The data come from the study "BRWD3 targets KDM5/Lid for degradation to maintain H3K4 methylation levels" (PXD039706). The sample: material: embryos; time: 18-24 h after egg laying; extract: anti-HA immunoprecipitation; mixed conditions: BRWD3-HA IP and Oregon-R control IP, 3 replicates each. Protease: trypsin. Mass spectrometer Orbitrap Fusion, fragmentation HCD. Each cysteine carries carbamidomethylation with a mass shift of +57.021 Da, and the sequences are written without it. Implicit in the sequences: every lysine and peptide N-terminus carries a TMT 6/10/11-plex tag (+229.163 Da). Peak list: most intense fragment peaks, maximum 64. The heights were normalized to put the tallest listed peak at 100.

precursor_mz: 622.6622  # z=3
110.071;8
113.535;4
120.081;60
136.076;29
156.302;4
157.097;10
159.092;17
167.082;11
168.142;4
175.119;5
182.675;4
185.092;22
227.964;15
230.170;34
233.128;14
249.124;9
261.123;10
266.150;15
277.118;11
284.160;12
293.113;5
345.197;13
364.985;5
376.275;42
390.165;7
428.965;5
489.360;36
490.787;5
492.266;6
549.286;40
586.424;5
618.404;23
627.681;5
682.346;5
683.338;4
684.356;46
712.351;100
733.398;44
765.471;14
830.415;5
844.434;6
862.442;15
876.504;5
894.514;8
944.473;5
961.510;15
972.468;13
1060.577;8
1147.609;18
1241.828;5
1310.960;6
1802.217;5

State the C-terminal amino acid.
That is lysine (K).

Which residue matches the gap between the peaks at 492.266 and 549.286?
Spacing 57.020 -> glycine (G), residue mass 57.021.

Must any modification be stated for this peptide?
Modifications to report: none.

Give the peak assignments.
376.275 -> y1+, 489.360 -> y2+, 618.404 -> y3+, 765.471 -> y4+, 894.514 -> y5+, 345.197 -> b1+, 492.266 -> b2+, 549.286 -> b3+, 712.351 -> b4+, 972.468 -> b6+, 876.504 -> y5-H2O+, 684.356 -> a4+, 944.473 -> a6+, 233.128 -> int YP-CO, 249.124 -> int EF-CO, 261.123 -> int YP, 277.118 -> int EF, 293.113 -> int YE, 390.165 -> int PYE, 120.081 -> immonium F, 136.076 -> immonium Y, 230.170 -> whole tag

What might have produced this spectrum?
DFGYPYEFELK
Posterior probability: 0.99
Lower-ranked matches: none found

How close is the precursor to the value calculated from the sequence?
Expected m/z 622.6624; deviation -0.3 ppm.

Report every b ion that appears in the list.
b1, b2, b3, b4 and b6.

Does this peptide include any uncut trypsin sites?
No missed cleavages.